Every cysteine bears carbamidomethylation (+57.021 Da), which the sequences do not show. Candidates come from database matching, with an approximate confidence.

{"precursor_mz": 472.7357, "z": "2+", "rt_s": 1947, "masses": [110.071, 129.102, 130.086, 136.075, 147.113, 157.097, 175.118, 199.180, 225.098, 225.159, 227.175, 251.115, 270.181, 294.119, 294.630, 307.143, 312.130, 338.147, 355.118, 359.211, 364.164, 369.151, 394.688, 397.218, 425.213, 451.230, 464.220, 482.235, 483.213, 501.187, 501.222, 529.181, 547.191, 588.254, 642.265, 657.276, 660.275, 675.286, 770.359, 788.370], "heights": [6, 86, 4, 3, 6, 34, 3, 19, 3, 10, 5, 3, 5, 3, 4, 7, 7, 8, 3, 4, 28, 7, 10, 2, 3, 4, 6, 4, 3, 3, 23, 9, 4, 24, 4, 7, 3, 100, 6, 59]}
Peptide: [Carbamyl]-IISSHGCK
Probability: 0.99
PTMs: carbamylation on the N-terminus; Elemental formula: C38H65N13O13S; Precursor mass error: +2.4 ppm; Cleavages seen: 7 of 7; Species: Homo sapiens; Observed mass: 943.457 Da; Residues whose order the peaks leave open: none
Peak assignments: 110.071 is imm. H, 129.102 is a1, 130.086 is y1-NH3, 147.113 is y1, 157.097 is b1, 225.098 is SH internal, 251.115 is y4++, 270.181 is b2, 294.119 is SSH-H2O internal, 294.630 is y5++, 307.143 is y2, 312.130 is SSH internal, 338.147 is y6++, 355.118 is HGC internal, 364.164 is y3, 369.151 is SSHG internal, 394.688 is y7++, 425.213 is ISSH internal, 464.220 is precursor-NH3++, 483.213 is y4-H2O, 501.222 is y4, 588.254 is y5, 657.276 is y6-H2O, 675.286 is y6, 770.359 is y7-H2O, 788.370 is y7

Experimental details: The sample was prepared from Homo sapiens. Conditions of this sample: clinical group: histologically normal; time: adult; material: spinal cord; extract: basic reversed-phase peptide fractionation; method: basic reversed-phase fractionation, LTQ Orbitrap Elite; fraction: 03. The proteins underwent trypsin digestion. The spectra were recorded with HCD fragmentation.